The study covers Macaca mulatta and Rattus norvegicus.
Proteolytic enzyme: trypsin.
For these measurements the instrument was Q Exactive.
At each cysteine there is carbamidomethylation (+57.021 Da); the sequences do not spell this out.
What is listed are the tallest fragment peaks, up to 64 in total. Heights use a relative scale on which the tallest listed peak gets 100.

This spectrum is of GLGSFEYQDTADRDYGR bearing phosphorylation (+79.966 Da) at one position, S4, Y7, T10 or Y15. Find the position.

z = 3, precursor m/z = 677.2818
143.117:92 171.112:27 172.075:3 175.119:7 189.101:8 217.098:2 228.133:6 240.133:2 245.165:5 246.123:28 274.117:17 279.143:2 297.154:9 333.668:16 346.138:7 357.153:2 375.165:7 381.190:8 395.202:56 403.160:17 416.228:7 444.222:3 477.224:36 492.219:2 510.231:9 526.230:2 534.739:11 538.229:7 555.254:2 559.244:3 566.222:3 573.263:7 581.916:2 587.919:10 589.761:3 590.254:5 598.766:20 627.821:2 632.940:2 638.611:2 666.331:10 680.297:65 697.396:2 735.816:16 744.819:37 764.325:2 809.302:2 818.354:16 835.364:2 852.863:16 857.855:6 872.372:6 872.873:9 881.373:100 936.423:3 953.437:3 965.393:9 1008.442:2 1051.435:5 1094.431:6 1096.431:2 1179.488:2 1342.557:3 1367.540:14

The modified residue is S4: GLGS[Phospho]FEYQDTADRDYGR. Agreement with y11²⁺ at 680.297, y12²⁺ at 744.819 and y13²⁺ at 818.354 is found for S4 but not for Y7. Judged by y8²⁺ at 477.224, y11²⁺ at 680.297 and y12²⁺ at 744.819, the fit is to S4 and not to T10. There is a fit between y3 at 395.202, y11²⁺ at 680.297 and y12²⁺ at 744.819 and S4, and none between y3 at 395.202, y11²⁺ at 680.297 and y12²⁺ at 744.819 and Y15.

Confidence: 0.99
Ion assignments: 143.117 (a2), 171.112 (b2), 175.119 (y1), 228.133 (b3), 297.154 (b4-H3PO4), 333.668 (y5²⁺), 395.202 (y3), 444.222 (b5-H3PO4), 477.224 (y8²⁺), 492.219 (y4-H2O), 510.231 (y4), 534.739 (y9²⁺), 573.263 (b6-H3PO4), 589.761 (y10-H2O²⁺), 590.254 (y10-NH3²⁺), 598.766 (y10²⁺), 666.331 (y5), 680.297 (y11²⁺), 735.816 (y12-H2O²⁺), 744.819 (y12²⁺), 764.325 (y6-NH3), 818.354 (y13²⁺), 835.364 (y7-NH3), 852.863 (y14-H3PO4²⁺), 881.373 (y15-H3PO4²⁺), 936.423 (y8-NH3), 953.437 (y8), 1051.435 (y9-NH3), 1342.557 (y11-NH3)